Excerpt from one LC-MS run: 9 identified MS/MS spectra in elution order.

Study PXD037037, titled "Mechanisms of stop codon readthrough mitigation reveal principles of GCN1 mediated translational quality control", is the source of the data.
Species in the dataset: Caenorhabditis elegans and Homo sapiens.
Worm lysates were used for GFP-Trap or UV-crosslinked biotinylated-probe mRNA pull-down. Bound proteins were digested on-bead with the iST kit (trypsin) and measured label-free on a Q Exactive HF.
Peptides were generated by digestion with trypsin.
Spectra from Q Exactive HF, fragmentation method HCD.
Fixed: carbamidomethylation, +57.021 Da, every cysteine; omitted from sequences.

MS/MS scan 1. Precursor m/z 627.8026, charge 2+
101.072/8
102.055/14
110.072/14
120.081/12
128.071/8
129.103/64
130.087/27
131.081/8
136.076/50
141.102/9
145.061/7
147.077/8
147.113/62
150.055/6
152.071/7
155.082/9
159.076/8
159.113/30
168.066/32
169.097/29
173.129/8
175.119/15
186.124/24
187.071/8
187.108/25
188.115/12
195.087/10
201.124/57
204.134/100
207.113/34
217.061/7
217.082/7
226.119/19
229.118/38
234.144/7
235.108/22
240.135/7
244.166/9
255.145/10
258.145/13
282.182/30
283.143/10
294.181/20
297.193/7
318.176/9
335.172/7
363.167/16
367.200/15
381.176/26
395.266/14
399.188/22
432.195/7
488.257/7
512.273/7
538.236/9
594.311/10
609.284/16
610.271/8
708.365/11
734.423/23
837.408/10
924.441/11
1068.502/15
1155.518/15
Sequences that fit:
1. VSGSSENSNVFK (0.99)
Calculated mass: 1253.5888 Da; Share of listed intensity explained: 31%; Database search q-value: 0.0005; Protein: DOMON domain-containing protein (C13B4.1, A0A486WXC8); Residues: 140-151; Species: Caenorhabditis elegans; Measured neutral mass: 1253.591 Da
Peak assignments:
101.072/8 unassigned
102.055/14 Imm-E
110.072/14 unassigned
120.081/12 Imm-F
128.071/8 unassigned
129.103/64 y1-H2O
130.087/27 y1-NH3
131.081/8 unassigned
136.076/50 unassigned
141.102/9 unassigned
145.061/7 unassigned
147.077/8 unassigned
147.113/62 y1
150.055/6 unassigned
152.071/7 unassigned
155.082/9 unassigned
159.076/8 unassigned
159.113/30 a2
168.066/32 unassigned
169.097/29 b2-H2O
173.129/8 unassigned
175.119/15 unassigned
186.124/24 unassigned
187.071/8 unassigned
187.108/25 b2
188.115/12 unassigned
195.087/10 unassigned
201.124/57 unassigned
204.134/100 unassigned
207.113/34 unassigned
217.061/7 unassigned
217.082/7 unassigned
226.119/19 b3-H2O
229.118/38 unassigned
234.144/7 unassigned
235.108/22 unassigned
240.135/7 unassigned
244.166/9 unassigned
255.145/10 unassigned
258.145/13 unassigned
282.182/30 unassigned
283.143/10 unassigned
294.181/20 y2
297.193/7 unassigned
318.176/9 unassigned
335.172/7 unassigned
363.167/16 unassigned
367.200/15 unassigned
381.176/26 unassigned
395.266/14 unassigned
399.188/22 unassigned
432.195/7 unassigned
488.257/7 unassigned
512.273/7 unassigned
538.236/9 unassigned
594.311/10 unassigned
609.284/16 unassigned
610.271/8 unassigned
708.365/11 y6
734.423/23 unassigned
837.408/10 y7
924.441/11 y8
1068.502/15 y10
1155.518/15 y11

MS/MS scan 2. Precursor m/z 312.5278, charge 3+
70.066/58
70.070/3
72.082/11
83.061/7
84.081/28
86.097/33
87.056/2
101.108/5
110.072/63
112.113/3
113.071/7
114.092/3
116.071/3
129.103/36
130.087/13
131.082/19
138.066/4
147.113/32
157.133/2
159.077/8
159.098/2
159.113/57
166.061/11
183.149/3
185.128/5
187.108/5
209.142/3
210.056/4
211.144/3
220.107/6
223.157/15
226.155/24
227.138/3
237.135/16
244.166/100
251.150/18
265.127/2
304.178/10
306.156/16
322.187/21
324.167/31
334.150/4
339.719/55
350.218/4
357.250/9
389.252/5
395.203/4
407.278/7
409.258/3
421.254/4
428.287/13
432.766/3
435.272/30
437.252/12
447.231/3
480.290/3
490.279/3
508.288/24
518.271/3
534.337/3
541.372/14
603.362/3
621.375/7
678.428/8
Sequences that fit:
1. ASVHIALPK (0.99)
Calculated mass: 934.5600 Da; Share of listed intensity explained: 89%; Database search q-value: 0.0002; Measured neutral mass: 934.562 Da
Peak assignments:
70.066/58 Imm-P
70.070/3 unassigned
72.082/11 Imm-V
83.061/7 unassigned
84.081/28 Imm-K-NH3
86.097/33 Imm-L/I
87.056/2 unassigned
101.108/5 Imm-K
110.072/63 Imm-H
112.113/3 unassigned
113.071/7 unassigned
114.092/3 unassigned
116.071/3 unassigned
129.103/36 y1-H2O
130.087/13 y1-NH3
131.082/19 a2
138.066/4 unassigned
147.113/32 y1
157.133/2 internal-IA-CO
159.077/8 b2
159.098/2 unassigned
159.113/57 internal-SV-CO
166.061/11 unassigned
183.149/3 internal-LP-CO
185.128/5 internal-IA
187.108/5 internal-SV
209.142/3 internal-VH-CO
210.056/4 unassigned
211.144/3 internal-LP
220.107/6 unassigned
223.157/15 internal-HI-CO
226.155/24 y2-H2O
227.138/3 y2-NH3
237.135/16 internal-VH
244.166/100 y2
251.150/18 internal-HI
265.127/2 unassigned
304.178/10 unassigned
306.156/16 internal-SVH-H2O
322.187/21 internal-HIA
324.167/31 internal-SVH
334.150/4 unassigned
339.719/55 y6 2+
350.218/4 internal-VHI
357.250/9 y3
389.252/5 y7 2+
395.203/4 b4
407.278/7 unassigned
409.258/3 unassigned
421.254/4 internal-VHIA
428.287/13 y4
432.766/3 y8 2+
435.272/30 internal-HIAL
437.252/12 internal-SVHI
447.231/3 unassigned
480.290/3 a5
490.279/3 b5-H2O
508.288/24 b5
518.271/3 unassigned
534.337/3 unassigned
541.372/14 y5
603.362/3 unassigned
621.375/7 unassigned
678.428/8 y6

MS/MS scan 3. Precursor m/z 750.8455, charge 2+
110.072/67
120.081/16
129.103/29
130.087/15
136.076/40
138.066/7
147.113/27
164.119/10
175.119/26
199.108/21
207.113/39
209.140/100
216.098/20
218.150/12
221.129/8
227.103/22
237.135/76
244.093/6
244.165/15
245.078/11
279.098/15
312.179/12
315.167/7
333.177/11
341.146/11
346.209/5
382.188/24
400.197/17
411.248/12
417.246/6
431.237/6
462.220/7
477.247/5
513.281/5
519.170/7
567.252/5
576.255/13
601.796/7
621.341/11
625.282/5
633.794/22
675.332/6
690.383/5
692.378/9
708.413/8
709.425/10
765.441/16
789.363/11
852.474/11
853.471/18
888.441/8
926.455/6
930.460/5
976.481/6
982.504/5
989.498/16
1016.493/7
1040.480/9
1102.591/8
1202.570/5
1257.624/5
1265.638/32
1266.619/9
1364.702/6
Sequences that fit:
1. SFPENSM(ox)AGFAQAK (0.99)
Calculated mass: 1499.6715 Da; Share of listed intensity explained: 23%; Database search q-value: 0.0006; Measured neutral mass: 1499.676 Da
Peak assignments:
110.072/67 unassigned
120.081/16 Imm-F
129.103/29 y1-H2O
130.087/15 y1-NH3
136.076/40 unassigned
138.066/7 unassigned
147.113/27 y1
164.119/10 unassigned
175.119/26 unassigned
199.108/21 unassigned
207.113/39 a2
209.140/100 unassigned
216.098/20 unassigned
218.150/12 y2
221.129/8 unassigned
227.103/22 unassigned
237.135/76 unassigned
244.093/6 unassigned
244.165/15 unassigned
245.078/11 unassigned
279.098/15 unassigned
312.179/12 unassigned
315.167/7 unassigned
333.177/11 unassigned
341.146/11 unassigned
346.209/5 y3
382.188/24 unassigned
400.197/17 unassigned
411.248/12 unassigned
417.246/6 y4
431.237/6 unassigned
462.220/7 unassigned
477.247/5 unassigned
513.281/5 unassigned
519.170/7 unassigned
567.252/5 unassigned
576.255/13 y11-H2O 2+
601.796/7 y12-CH4SO 2+
621.341/11 y6
625.282/5 y12-NH3 2+
633.794/22 y12 2+
675.332/6 unassigned
690.383/5 unassigned
692.378/9 y7
708.413/8 unassigned
709.425/10 unassigned
765.441/16 unassigned
789.363/11 unassigned
852.474/11 unassigned
853.471/18 unassigned
888.441/8 unassigned
926.455/6 unassigned
930.460/5 unassigned
976.481/6 y10-CH4SO
982.504/5 unassigned
989.498/16 unassigned
1016.493/7 unassigned
1040.480/9 y10
1102.591/8 unassigned
1202.570/5 unassigned
1257.624/5 unassigned
1265.638/32 unassigned
1266.619/9 unassigned
1364.702/6 unassigned

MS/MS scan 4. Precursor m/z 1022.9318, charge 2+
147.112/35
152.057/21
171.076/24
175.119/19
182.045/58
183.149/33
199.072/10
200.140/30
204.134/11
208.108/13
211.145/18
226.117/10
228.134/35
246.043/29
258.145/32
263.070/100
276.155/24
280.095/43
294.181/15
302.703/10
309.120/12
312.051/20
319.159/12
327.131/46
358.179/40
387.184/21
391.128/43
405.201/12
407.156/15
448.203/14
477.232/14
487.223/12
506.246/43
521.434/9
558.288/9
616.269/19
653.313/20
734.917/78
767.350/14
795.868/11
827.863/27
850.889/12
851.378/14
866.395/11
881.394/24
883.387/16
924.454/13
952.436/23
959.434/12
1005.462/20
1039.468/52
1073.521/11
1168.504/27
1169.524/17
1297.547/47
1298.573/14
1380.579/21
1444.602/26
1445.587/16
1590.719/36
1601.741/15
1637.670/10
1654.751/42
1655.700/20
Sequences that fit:
1. DM(ox)QPLM(ox)EESANNFTEEK (0.99)
Calculated mass: 2043.8401 Da; Share of listed intensity explained: 56%; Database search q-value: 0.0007; Protein: Protein NDRG3 (ndrr-1, Q9U283); Residues: 12-28; Species: Caenorhabditis elegans; Measured neutral mass: 2043.849 Da
Peak assignments:
147.112/35 y1
152.057/21 unassigned
171.076/24 unassigned
175.119/19 unassigned
182.045/58 unassigned
183.149/33 internal-PL-CO
199.072/10 b2-CH4SO
200.140/30 unassigned
204.134/11 unassigned
208.108/13 unassigned
211.145/18 internal-PL
226.117/10 internal-QP
228.134/35 unassigned
246.043/29 unassigned
258.145/32 y2-H2O
263.070/100 b2
276.155/24 y2
280.095/43 unassigned
294.181/15 unassigned
302.703/10 unassigned
309.120/12 unassigned
312.051/20 unassigned
319.159/12 unassigned
327.131/46 b3-CH4SO
358.179/40 internal-PLM(ox)
387.184/21 y3-H2O
391.128/43 b3
405.201/12 y3
407.156/15 unassigned
448.203/14 unassigned
477.232/14 unassigned
487.223/12 internal-PLM(ox)E
506.246/43 y4
521.434/9 unassigned
558.288/9 unassigned
616.269/19 internal-PLM(ox)EE
653.313/20 y5
734.917/78 unassigned
767.350/14 y6
795.868/11 y14-CH4SO 2+
827.863/27 y14 2+
850.889/12 unassigned
851.378/14 unassigned
866.395/11 unassigned
881.394/24 y7
883.387/16 y15-NH3 2+
924.454/13 unassigned
952.436/23 y8
959.434/12 unassigned
1005.462/20 unassigned
1039.468/52 y9
1073.521/11 unassigned
1168.504/27 y10
1169.524/17 unassigned
1297.547/47 y11
1298.573/14 unassigned
1380.579/21 unassigned
1444.602/26 y12
1445.587/16 unassigned
1590.719/36 y14-CH4SO
1601.741/15 unassigned
1637.670/10 y14-NH3
1654.751/42 y14
1655.700/20 unassigned

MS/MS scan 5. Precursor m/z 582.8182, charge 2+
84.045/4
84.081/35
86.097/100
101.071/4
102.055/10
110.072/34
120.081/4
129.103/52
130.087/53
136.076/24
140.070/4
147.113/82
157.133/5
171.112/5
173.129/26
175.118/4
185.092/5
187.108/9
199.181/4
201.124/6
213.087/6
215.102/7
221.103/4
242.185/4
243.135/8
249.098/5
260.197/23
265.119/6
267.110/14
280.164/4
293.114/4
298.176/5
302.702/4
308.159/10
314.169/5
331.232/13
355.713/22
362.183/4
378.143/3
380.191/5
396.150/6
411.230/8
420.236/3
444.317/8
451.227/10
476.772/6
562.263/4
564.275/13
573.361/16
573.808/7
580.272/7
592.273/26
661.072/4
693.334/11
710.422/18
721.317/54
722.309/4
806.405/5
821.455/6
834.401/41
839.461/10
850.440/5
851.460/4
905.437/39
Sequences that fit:
1. (pyro)-QTIEHELALK (0.99)
Calculated mass: 1163.6186 Da; Share of listed intensity explained: 83%; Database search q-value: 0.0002; Protein: ATPase family AAA domain-containing protein 3 (atad-3, Q20748); Residues: 169-178; Species: Caenorhabditis elegans; Measured neutral mass: 1163.622 Da
Peak assignments:
84.045/4 a1
84.081/35 Imm-K-NH3
86.097/100 Imm-L/I
101.071/4 Imm-Q
102.055/10 Imm-E
110.072/34 Imm-H
120.081/4 unassigned
129.103/52 y1-H2O
130.087/53 y1-NH3
136.076/24 unassigned
140.070/4 unassigned
147.113/82 y1
157.133/5 unassigned
171.112/5 unassigned
173.129/26 unassigned
175.118/4 unassigned
185.092/5 a2
187.108/9 unassigned
199.181/4 unassigned
201.124/6 unassigned
213.087/6 b2
215.102/7 unassigned
221.103/4 unassigned
242.185/4 y2-H2O
243.135/8 internal-IE
249.098/5 internal-EH-H2O
260.197/23 y2
265.119/6 unassigned
267.110/14 internal-EH
280.164/4 unassigned
293.114/4 unassigned
298.176/5 a3
302.702/4 unassigned
308.159/10 b3-H2O
314.169/5 internal-ELA
331.232/13 y3
355.713/22 y6 2+
362.183/4 internal-IEH-H2O
378.143/3 internal-EHE-H2O
380.191/5 internal-IEH
396.150/6 internal-EHE
411.230/8 y7-H2O 2+
420.236/3 y7 2+
444.317/8 y4
451.227/10 internal-HELA
476.772/6 y8 2+
562.263/4 unassigned
564.275/13 a5
573.361/16 y5
573.808/7 parent-H2O 2+
580.272/7 unassigned
592.273/26 b5
661.072/4 unassigned
693.334/11 unassigned
710.422/18 y6
721.317/54 b6
722.309/4 unassigned
806.405/5 a7
821.455/6 y7-H2O
834.401/41 b7
839.461/10 y7
850.440/5 unassigned
851.460/4 unassigned
905.437/39 b8

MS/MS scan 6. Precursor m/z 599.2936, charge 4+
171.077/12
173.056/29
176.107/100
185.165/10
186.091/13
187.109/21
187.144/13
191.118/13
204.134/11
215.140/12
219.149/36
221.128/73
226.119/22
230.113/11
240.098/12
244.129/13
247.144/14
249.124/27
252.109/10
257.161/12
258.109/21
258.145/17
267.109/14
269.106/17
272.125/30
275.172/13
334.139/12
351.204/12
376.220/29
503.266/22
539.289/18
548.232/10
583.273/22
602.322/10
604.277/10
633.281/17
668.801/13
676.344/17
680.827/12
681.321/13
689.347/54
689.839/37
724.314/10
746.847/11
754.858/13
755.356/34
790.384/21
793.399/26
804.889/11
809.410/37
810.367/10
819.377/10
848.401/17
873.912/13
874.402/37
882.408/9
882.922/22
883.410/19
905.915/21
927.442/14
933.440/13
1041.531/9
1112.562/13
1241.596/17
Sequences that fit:
1. EAHEFQHSELGAQLQSALENR (0.90)
Calculated mass: 2393.1360 Da; Share of listed intensity explained: 11%; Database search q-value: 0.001; Protein: Choline/carnitine acyltransferase domain-containing protein (CELE_T20B3.1, A0A486WVT5); Residues: 44-64; Species: Caenorhabditis elegans; Measured neutral mass: 2393.145 Da
Peak assignments:
171.077/12 unassigned
173.056/29 unassigned
176.107/100 unassigned
185.165/10 unassigned
186.091/13 unassigned
187.109/21 unassigned
187.144/13 unassigned
191.118/13 unassigned
204.134/11 unassigned
215.140/12 unassigned
219.149/36 unassigned
221.128/73 unassigned
226.119/22 unassigned
230.113/11 unassigned
240.098/12 unassigned
244.129/13 unassigned
247.144/14 unassigned
249.124/27 unassigned
252.109/10 unassigned
257.161/12 unassigned
258.109/21 unassigned
258.145/17 unassigned
267.109/14 unassigned
269.106/17 unassigned
272.125/30 unassigned
275.172/13 unassigned
334.139/12 unassigned
351.204/12 unassigned
376.220/29 unassigned
503.266/22 unassigned
539.289/18 unassigned
548.232/10 b9 2+
583.273/22 unassigned
602.322/10 y5
604.277/10 unassigned
633.281/17 b11 2+
668.801/13 b12 2+
676.344/17 unassigned
680.827/12 unassigned
681.321/13 unassigned
689.347/54 y6
689.839/37 unassigned
724.314/10 b6-H2O
746.847/11 unassigned
754.858/13 unassigned
755.356/34 unassigned
790.384/21 unassigned
793.399/26 unassigned
804.889/11 unassigned
809.410/37 unassigned
810.367/10 unassigned
819.377/10 unassigned
848.401/17 unassigned
873.912/13 unassigned
874.402/37 unassigned
882.408/9 unassigned
882.922/22 unassigned
883.410/19 unassigned
905.915/21 unassigned
927.442/14 unassigned
933.440/13 unassigned
1041.531/9 y9-NH3
1112.562/13 y10-NH3
1241.596/17 unassigned

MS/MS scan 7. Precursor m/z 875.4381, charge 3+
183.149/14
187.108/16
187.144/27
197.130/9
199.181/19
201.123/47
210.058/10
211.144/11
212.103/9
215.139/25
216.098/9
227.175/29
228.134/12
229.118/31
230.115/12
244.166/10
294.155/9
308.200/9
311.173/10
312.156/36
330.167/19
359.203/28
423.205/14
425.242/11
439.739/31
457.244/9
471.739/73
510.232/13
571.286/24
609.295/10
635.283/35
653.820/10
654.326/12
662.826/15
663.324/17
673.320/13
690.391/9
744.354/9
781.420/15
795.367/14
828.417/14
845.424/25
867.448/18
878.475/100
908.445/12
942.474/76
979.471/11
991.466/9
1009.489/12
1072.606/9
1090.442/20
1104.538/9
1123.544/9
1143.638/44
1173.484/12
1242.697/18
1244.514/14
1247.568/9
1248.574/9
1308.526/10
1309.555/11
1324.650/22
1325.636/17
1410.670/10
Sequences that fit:
1. LTNAEEHLTISDVSTAPPIPDTM(ox)R (0.90)
Calculated mass: 2623.2799 Da; Share of listed intensity explained: 55%; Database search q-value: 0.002; Protein: RNA polymerase II transcription factor SIII p18 subunit (elb-1, G5ECR7); Residues: 88-111; Species: Caenorhabditis elegans; Measured neutral mass: 2623.292 Da
Peak assignments:
183.149/14 unassigned
187.108/16 unassigned
187.144/27 a2
197.130/9 b2-H2O
199.181/19 unassigned
201.123/47 unassigned
210.058/10 unassigned
211.144/11 unassigned
212.103/9 y3 2+
215.139/25 b2
216.098/9 unassigned
227.175/29 unassigned
228.134/12 unassigned
229.118/31 unassigned
230.115/12 unassigned
244.166/10 unassigned
294.155/9 unassigned
308.200/9 internal-PPI
311.173/10 b3-H2O
312.156/36 b3-NH3
330.167/19 unassigned
359.203/28 y3-CH4SO
423.205/14 y3
425.242/11 unassigned
439.739/31 y8-CH4SO 2+
457.244/9 unassigned
471.739/73 y8 2+
510.232/13 unassigned
571.286/24 y5-CH4SO
609.295/10 unassigned
635.283/35 y5
653.820/10 b12-H2O 2+
654.326/12 b12-H2O 2+ M+1
662.826/15 b12 2+
663.324/17 b12 2+ M+1
673.320/13 unassigned
690.391/9 unassigned
744.354/9 unassigned
781.420/15 y7-CH4SO
795.367/14 b7
828.417/14 unassigned
845.424/25 y7
867.448/18 unassigned
878.475/100 y8-CH4SO
908.445/12 b8
942.474/76 y8
979.471/11 unassigned
991.466/9 b9-H2O
1009.489/12 b9
1072.606/9 unassigned
1090.442/20 unassigned
1104.538/9 y20-NH3 2+
1123.544/9 unassigned
1143.638/44 unassigned
1173.484/12 unassigned
1242.697/18 unassigned
1244.514/14 unassigned
1247.568/9 unassigned
1248.574/9 unassigned
1308.526/10 unassigned
1309.555/11 unassigned
1324.650/22 b12
1325.636/17 unassigned
1410.670/10 unassigned

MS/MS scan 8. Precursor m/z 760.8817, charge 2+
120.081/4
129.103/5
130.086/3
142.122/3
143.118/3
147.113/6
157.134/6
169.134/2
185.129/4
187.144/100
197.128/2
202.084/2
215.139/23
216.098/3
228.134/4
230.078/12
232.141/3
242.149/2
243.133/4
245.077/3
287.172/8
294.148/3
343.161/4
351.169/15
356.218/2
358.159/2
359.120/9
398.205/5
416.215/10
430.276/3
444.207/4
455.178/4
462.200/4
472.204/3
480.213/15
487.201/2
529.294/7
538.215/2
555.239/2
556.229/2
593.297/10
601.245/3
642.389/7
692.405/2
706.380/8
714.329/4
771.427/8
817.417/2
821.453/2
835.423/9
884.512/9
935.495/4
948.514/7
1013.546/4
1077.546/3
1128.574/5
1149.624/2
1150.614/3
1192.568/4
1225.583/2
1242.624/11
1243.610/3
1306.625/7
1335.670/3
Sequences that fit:
1. TLNDELELIEGM(ox)K (0.90)
2. TLNDELEIIEGM(ox)K (0.05)
The sequence fits with Ile and with Leu.
Calculated mass: 1519.7440 Da; Share of listed intensity explained: 81%; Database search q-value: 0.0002; Measured neutral mass: 1519.749 Da
Peak assignments, taking the likeliest candidate:
120.081/4 unassigned
129.103/5 y1-H2O
130.086/3 y1-NH3
142.122/3 unassigned
143.118/3 unassigned
147.113/6 y1
157.134/6 unassigned
169.134/2 unassigned
185.129/4 unassigned
187.144/100 a2
197.128/2 b2-H2O
202.084/2 internal-ND-CO
215.139/23 b2
216.098/3 unassigned
228.134/4 internal-LN
230.078/12 internal-ND
232.141/3 unassigned
242.149/2 unassigned
243.133/4 internal-EL
245.077/3 internal-DE
287.172/8 y3-CH4SO
294.148/3 y2
343.161/4 internal-LND
351.169/15 y3
356.218/2 internal-LEL
358.159/2 internal-DEL
359.120/9 internal-NDE
398.205/5 unassigned
416.215/10 a4
430.276/3 unassigned
444.207/4 b4
455.178/4 unassigned
462.200/4 y4-H2O
472.204/3 internal-LNDE
480.213/15 y4
487.201/2 internal-DELE
529.294/7 y5-CH4SO
538.215/2 unassigned
555.239/2 b5-H2O
556.229/2 b5-NH3
593.297/10 y5
601.245/3 unassigned
642.389/7 unassigned
692.405/2 unassigned
706.380/8 y6
714.329/4 unassigned
771.427/8 y7-CH4SO
817.417/2 y7-H2O
821.453/2 unassigned
835.423/9 y7
884.512/9 y8-CH4SO
935.495/4 unassigned
948.514/7 y8
1013.546/4 y9-CH4SO
1077.546/3 y9
1128.574/5 y10-CH4SO
1149.624/2 unassigned
1150.614/3 unassigned
1192.568/4 y10
1225.583/2 unassigned
1242.624/11 y11-CH4SO
1243.610/3 unassigned
1306.625/7 y11
1335.670/3 unassigned

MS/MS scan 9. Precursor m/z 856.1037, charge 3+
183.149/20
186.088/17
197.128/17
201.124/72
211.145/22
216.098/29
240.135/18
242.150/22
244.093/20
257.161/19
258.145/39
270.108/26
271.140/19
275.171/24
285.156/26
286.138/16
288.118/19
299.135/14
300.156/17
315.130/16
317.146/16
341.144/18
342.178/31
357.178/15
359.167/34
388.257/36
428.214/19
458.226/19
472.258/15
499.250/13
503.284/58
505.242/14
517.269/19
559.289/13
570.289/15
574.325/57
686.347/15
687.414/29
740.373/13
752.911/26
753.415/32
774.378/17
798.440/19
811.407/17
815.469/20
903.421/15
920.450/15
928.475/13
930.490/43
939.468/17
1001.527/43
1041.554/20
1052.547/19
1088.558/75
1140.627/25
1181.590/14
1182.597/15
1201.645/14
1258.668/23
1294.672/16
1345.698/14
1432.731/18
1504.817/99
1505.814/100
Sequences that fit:
1. TVTNTAGFQLTSSGLSADQLADLQK (0.99)
Calculated mass: 2565.2922 Da; Share of listed intensity explained: 50%; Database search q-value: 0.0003; Protein: CUE domain-containing protein (CELE_Y71F9AL.9, Q9N4I3); Residues: 235-259; Species: Caenorhabditis elegans; Measured neutral mass: 2565.289 Da
Peak assignments:
183.149/20 unassigned
186.088/17 unassigned
197.128/17 unassigned
201.124/72 b2
211.145/22 unassigned
216.098/29 internal-TN
240.135/18 unassigned
242.150/22 internal-QL
244.093/20 internal-DQ
257.161/19 y2-H2O
258.145/39 y2-NH3
270.108/26 unassigned
271.140/19 unassigned
275.171/24 y2
285.156/26 unassigned
286.138/16 unassigned
288.118/19 unassigned
299.135/14 internal-TNT-H2O
300.156/17 unassigned
315.130/16 internal-ADQ
317.146/16 internal-TNT
341.144/18 unassigned
342.178/31 unassigned
357.178/15 internal-DQL
359.167/34 unassigned
388.257/36 y3
428.214/19 internal-ADQL
458.226/19 unassigned
472.258/15 unassigned
499.250/13 b5-H2O
503.284/58 y4
505.242/14 unassigned
517.269/19 b5
559.289/13 unassigned
570.289/15 b6-H2O
574.325/57 y5
686.347/15 unassigned
687.414/29 unassigned
740.373/13 unassigned
752.911/26 unassigned
753.415/32 unassigned
774.378/17 b8-H2O
798.440/19 y7-NH3
811.407/17 unassigned
815.469/20 y7
903.421/15 b9-NH3
920.450/15 b9
928.475/13 unassigned
930.490/43 y8
939.468/17 unassigned
1001.527/43 y9
1041.554/20 unassigned
1052.547/19 unassigned
1088.558/75 y10
1140.627/25 unassigned
1181.590/14 unassigned
1182.597/15 unassigned
1201.645/14 y11
1258.668/23 y12
1294.672/16 unassigned
1345.698/14 y13
1432.731/18 y14
1504.817/99 unassigned
1505.814/100 unassigned
Likely also present: LGESAIVIELPEGEVR, 2+, precursor 855.97. Ions: 300.16 (b3) | 458.23 (b5) | 686.35 (y6) | 928.48 (y8) | 1041.55 (y9) | 1140.63 (y10)